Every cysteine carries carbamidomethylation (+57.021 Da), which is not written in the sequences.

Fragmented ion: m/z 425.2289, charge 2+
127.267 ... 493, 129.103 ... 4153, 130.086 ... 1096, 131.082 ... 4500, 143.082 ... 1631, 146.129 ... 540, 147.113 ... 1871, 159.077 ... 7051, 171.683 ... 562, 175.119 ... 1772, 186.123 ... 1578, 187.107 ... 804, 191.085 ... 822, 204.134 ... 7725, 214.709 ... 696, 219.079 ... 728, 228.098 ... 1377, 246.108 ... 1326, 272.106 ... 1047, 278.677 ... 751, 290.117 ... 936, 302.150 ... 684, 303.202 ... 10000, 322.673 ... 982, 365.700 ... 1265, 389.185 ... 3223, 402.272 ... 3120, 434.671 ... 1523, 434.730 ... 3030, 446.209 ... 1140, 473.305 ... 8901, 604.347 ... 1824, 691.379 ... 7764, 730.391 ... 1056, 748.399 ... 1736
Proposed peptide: TGSMAVVGK (99%)
Mods: none; Mass error: +0.8 ppm; Matched intensity: 84%; From protein: Pyrin and HIN domain-containing protein 1 (PYHIN1, Q6K0P9); Location: 350-358; Protein's organism: Homo sapiens; Order not shown by the fragments: none
Marked peaks:
y1-H2O: 129.103
y1-NH3: 130.086
a2: 131.082
y1: 147.113
b2: 159.077
y2-H2O: 186.123
y2-NH3: 187.107
int. SM-CO: 191.085
y2: 204.134
int. SM: 219.079
b3-H2O: 228.098
b3: 246.108
int. SMA-H2O: 272.106
int. SMA: 290.117
y3: 303.202
y8-H2O^2: 365.700
int. SMAV: 389.185
y4: 402.272
y5: 473.305
y6: 604.347
y7: 691.379
y8-H2O: 730.391
y8: 748.399

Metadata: Sample origin: Homo sapiens. Protein digestion was performed with trypsin. The fragments were produced by HCD.